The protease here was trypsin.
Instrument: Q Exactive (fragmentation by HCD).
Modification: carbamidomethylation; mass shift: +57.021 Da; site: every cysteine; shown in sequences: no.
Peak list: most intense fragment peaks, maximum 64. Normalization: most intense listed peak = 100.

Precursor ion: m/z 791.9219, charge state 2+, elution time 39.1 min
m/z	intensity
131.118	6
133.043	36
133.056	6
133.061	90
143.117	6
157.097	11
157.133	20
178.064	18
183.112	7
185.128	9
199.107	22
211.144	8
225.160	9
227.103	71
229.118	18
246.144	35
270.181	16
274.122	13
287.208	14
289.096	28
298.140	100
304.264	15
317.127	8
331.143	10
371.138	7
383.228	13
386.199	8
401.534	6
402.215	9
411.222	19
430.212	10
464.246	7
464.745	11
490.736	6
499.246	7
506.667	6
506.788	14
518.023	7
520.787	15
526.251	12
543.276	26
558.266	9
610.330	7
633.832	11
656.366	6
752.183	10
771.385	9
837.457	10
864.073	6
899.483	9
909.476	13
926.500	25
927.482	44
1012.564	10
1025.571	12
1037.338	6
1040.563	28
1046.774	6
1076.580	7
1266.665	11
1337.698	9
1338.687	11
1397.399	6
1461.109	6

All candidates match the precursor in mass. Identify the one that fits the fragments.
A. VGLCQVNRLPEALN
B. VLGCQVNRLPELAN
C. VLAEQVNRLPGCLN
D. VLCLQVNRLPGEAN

A
How many b and y ions match? 18 for A, 15 for B, 3 for C and 1 for D.

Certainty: 99%
Ion assignments: internal-PEA at 298.140, y1+ at 133.061, internal-PE at 227.103, b8+ at 927.482, immonium C(cam) at 133.043, y2+ at 246.144, internal-CQ at 289.096, b9+ at 1040.563, y5+ at 543.276, y8+ at 926.500, internal-PE-CO at 199.107, internal-AL-CO at 157.133, internal-LPEA at 411.222, y2-NH3+ at 229.118, b3+ at 270.181, b9++ at 520.787, internal-LC at 274.122, b8-H2O+ at 909.476, y9+ at 1025.571, y5-NH3+ at 526.251, b11++ at 633.832, b2+ at 157.097, b11+ at 1266.665, a9+ at 1012.564, internal-GLC at 331.143, b4+ at 430.212, b7+ at 771.385, a8+ at 899.483, b5+ at 558.266, internal-AL at 185.128, a4+ at 402.215, b12+ at 1337.698, internal-LP at 211.144, b8++ at 464.246, y6+ at 656.366